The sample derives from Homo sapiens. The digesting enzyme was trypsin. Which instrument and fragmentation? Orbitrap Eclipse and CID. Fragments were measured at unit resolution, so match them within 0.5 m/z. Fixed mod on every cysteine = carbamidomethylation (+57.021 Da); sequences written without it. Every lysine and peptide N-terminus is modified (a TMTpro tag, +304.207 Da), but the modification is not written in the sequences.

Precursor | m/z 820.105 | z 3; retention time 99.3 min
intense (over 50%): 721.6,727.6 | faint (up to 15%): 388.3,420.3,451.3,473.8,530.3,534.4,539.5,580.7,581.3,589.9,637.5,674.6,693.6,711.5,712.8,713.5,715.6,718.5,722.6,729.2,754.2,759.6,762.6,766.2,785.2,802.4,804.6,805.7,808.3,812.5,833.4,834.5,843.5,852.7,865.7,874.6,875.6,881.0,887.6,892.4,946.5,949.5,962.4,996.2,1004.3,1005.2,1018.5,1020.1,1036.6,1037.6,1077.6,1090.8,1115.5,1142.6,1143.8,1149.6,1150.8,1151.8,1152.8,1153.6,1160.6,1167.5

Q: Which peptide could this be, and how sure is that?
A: DLANDIMTLMSHTKPY
Estimated probability: 0.99

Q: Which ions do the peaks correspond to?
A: 420.3 (b1) | 589.9 (b8^2) | 637.5 (b9-18^2) | 711.5 (y3) | 718.5 (b4) | 721.6 (b14-18^3) | 727.6 (b14^3) | 812.5 (y4) | 833.4 (b5) | 834.5 (b5 M+1) | 874.6 (b13^2) | 946.5 (b6) | 949.5 (y5) | 1020.1 (y15^2) | 1036.6 (y6) | 1037.6 (y6 M+1) | 1077.6 (b7) | 1149.6 (y7-18) | 1160.6 (b8-18)

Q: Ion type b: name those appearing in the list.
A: b1, b4, b5, b6, b7, b8, b13 and b14.

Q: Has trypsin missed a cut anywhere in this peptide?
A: It has none.

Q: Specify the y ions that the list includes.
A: y3, y4, y5, y6 and y15.

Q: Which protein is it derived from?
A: AP-3 complex subunit delta-1 (AP3D1, O14617), residues 146 to 161.